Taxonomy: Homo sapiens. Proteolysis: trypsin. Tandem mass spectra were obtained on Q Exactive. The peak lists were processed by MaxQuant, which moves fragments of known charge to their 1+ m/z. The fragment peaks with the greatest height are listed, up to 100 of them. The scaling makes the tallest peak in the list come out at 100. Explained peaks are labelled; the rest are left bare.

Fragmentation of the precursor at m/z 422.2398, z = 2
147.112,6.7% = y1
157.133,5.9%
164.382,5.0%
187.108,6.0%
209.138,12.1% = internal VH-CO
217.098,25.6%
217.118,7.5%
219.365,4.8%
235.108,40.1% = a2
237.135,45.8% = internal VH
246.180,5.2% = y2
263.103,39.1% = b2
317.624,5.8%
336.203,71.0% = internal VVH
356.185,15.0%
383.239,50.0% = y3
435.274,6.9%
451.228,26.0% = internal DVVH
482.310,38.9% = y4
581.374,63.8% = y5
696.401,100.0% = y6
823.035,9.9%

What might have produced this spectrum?
FDVVHVK
Confidence: near certain

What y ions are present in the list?
y1, y2, y3, y4, y5 and y6.

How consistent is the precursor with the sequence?
Taking 422.2398 as the calculated m/z, the error equals 0.0 ppm.

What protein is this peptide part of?
Small ribosomal subunit protein eS4, X isoform (RPS4X, P62701), residues 205 to 211 (other genes whose proteins hold it: 1).